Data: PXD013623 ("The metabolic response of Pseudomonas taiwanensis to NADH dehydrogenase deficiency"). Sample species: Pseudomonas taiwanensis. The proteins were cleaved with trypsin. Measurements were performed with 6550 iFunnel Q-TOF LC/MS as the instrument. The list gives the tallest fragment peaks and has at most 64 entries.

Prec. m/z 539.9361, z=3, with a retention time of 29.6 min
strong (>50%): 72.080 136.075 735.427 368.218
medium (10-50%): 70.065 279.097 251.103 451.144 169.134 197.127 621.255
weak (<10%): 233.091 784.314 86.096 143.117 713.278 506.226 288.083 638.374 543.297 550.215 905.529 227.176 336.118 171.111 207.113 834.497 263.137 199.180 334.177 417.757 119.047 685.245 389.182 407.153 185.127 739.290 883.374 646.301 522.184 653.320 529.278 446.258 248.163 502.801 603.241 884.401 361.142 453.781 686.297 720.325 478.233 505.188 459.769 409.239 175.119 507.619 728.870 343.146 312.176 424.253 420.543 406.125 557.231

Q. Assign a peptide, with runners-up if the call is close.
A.
1. YDGDYVAVPVNIHR, 0.99

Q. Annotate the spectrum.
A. Imm-P 70.065, Imm-V 72.080, Imm-L/I 86.096, Imm-Y 136.075, internal-VA-CO 143.117, internal-VP-CO 169.134, internal-VA 171.111, y1 175.119, internal-VP 197.127, a2 251.103, internal-YV 263.137, b2 279.097, internal-DGD 288.083, y2 312.176, internal-YVA 334.177, b3 336.118, y6²⁺ 368.218, y7-NH3²⁺ 409.239, y7²⁺ 417.757, internal-PVNI 424.253, b4 451.144, y9²⁺ 502.801, y5 638.374, b6 713.278, y6 735.427, b7 784.314, y7 834.497, b8 883.374, y8 905.529

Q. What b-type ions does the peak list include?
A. b2, b3, b4, b6, b7 and b8.